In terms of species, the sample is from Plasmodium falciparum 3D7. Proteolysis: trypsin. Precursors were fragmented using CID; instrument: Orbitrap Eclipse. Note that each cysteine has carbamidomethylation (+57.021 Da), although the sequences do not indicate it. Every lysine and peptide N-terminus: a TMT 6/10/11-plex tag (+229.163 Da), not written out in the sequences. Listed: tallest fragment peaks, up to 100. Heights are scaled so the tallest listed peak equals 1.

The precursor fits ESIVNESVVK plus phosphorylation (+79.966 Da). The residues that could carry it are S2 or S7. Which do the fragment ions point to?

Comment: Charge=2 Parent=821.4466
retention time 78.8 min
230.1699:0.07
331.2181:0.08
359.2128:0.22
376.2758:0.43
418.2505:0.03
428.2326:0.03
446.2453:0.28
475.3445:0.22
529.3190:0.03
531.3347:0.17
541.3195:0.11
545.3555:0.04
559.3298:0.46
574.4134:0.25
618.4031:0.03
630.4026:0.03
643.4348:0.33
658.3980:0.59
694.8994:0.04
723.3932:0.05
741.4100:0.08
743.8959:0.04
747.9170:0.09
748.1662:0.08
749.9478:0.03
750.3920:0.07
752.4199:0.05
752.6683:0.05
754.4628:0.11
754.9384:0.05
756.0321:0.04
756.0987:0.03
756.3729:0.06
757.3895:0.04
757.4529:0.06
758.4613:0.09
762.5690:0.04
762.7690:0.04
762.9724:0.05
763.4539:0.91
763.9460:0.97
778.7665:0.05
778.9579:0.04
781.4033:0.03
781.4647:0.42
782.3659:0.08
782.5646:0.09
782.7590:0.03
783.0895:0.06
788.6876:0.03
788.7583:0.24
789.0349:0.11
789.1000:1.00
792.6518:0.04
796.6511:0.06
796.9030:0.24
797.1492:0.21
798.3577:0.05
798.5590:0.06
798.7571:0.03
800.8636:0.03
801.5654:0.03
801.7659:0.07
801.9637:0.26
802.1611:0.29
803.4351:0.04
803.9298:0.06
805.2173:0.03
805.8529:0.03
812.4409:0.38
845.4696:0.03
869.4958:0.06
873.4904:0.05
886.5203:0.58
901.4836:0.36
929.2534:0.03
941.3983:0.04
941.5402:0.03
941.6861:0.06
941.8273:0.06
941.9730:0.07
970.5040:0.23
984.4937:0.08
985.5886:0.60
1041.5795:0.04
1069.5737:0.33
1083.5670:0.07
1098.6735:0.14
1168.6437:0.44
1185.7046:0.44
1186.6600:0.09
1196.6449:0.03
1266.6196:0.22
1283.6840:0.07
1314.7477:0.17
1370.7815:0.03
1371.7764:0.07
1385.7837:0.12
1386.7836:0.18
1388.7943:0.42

ion(s): b3 at 559.3298, b4 at 658.3980 and b6 at 901.4836 | fits: S7 | does not fit: S2. With the modification at S7, the peptide reads ESIVNES(+79.97)VVK.

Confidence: 99%
Assignments:
y1: 376.28
y2: 475.34
y3: 574.41
y4: 741.41
y6: 984.49
y7: 1083.57
y8: 1196.64
y9: 1283.68
b1: 359.21
b2: 446.25
b3: 559.33
b4: 658.40
b6: 901.48
b9: 1266.62
y4-H3PO4: 643.43
y6-H3PO4: 886.52
y7-H3PO4: 985.59
y8-H3PO4: 1098.67
y9-H3PO4: 1185.70
b2-H2O: 428.23
b3-H2O: 541.32
b7-H3PO4: 970.50
b8-H3PO4: 1069.57
b9-H3PO4: 1168.64
a1: 331.22
a2: 418.25
a3: 531.33
a4: 630.40
a6: 873.49
precursor-H2O++: 812.44
intact tag: 230.17